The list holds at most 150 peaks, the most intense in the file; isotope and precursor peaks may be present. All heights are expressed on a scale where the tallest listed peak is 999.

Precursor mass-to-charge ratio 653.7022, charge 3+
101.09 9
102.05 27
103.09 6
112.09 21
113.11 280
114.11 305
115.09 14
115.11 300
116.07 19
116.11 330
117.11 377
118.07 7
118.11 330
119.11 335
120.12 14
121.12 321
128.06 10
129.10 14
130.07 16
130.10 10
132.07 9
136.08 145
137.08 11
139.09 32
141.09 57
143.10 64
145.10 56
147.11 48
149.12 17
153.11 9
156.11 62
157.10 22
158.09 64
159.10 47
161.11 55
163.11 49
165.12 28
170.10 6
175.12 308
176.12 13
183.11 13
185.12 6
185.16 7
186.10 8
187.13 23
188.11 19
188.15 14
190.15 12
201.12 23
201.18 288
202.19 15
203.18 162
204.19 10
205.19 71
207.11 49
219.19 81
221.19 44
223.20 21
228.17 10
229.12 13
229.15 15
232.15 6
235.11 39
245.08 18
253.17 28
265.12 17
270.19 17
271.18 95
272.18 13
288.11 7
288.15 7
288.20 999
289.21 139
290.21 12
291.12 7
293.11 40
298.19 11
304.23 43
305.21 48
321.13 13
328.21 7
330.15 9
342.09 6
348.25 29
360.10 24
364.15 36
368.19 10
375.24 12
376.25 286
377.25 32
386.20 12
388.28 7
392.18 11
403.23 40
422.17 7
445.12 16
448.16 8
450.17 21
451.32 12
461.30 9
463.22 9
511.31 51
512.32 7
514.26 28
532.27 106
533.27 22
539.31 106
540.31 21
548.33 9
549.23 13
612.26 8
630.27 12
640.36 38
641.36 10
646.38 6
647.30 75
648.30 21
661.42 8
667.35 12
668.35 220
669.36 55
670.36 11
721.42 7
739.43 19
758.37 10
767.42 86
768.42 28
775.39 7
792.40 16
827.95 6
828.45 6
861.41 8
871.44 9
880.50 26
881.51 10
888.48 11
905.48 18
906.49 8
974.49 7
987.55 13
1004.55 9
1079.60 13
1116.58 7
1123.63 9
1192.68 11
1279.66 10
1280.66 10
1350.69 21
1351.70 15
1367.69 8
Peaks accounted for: 175.12 is y1, 288.20 is y2, 403.23 is y3, 532.27 is y4, 647.30 is y5, 1079.60 is y6, 1192.68 is y7, 646.38 is y8++, 376.25 is b1, 539.31 is b2, 668.35 is b3, 767.42 is b4, 880.50 is b5, 158.09 is y1-NH3, 270.19 is y2-H2O, 271.18 is y2-NH3, 386.20 is y3-NH3, 514.26 is y4-H2O, 630.27 is y5-NH3, 827.95 is b9-NH3++, 348.25 is a1, 511.31 is a2, 640.36 is a3, 739.43 is a4, 201.12 is internal EV-CO, 229.12 is internal EV, 245.08 is internal DE, 265.12 is internal YE-CO, 293.11 is internal YE, 342.09 is internal DED-H2O, 360.10 is internal DED, 392.18 is internal YEV, 548.33 is internal K(+304.21)D, 661.42 is internal LK(+304.21)D, 792.40 is internal K(+304.21)DED, 102.05 is Imm-E, 112.09 is Imm-R-NH3, 136.08 is Imm-Y, 305.21 is intact tag, 113.11 is tag reporter, 114.11 is tag reporter, 115.11 is tag reporter, 116.11 is tag reporter, 117.11 is tag reporter, 118.11 is tag reporter, 119.11 is tag reporter, 120.12 is tag reporter, 121.12 is tag reporter, 137.08 is Imm-Y 13C, 176.12 is y1 13C, 272.18 is y2-NH3 13C, 289.21 is y2 13C, 290.21 is y2 13C2, 377.25 is b1 13C, 512.32 is a2 13C, 533.27 is y4 13C, 540.31 is b2 13C, 641.36 is a3 13C, 648.30 is y5 13C, 669.36 is b3 13C, 670.36 is b3 13C2, 768.42 is b4 13C, 828.45 is b9-NH3++ 13C, 881.51 is b5 13C
Peptide: (+304.21)-AYEVLK(+304.21)DEDLR (confidence 0.99)
Elemental formula: C73[13C]14H143N21[15N]2O27 | Share of listed intensity explained: 75% | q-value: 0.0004

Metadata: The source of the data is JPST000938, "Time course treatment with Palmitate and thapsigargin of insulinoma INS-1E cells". Source species: Rattus rattus. Conditions of this sample: material: INS-1E insulinoma cells; strain: INS-1E. The digestion used trypsin. Measured on LTQ Orbitrap Velos (HCD).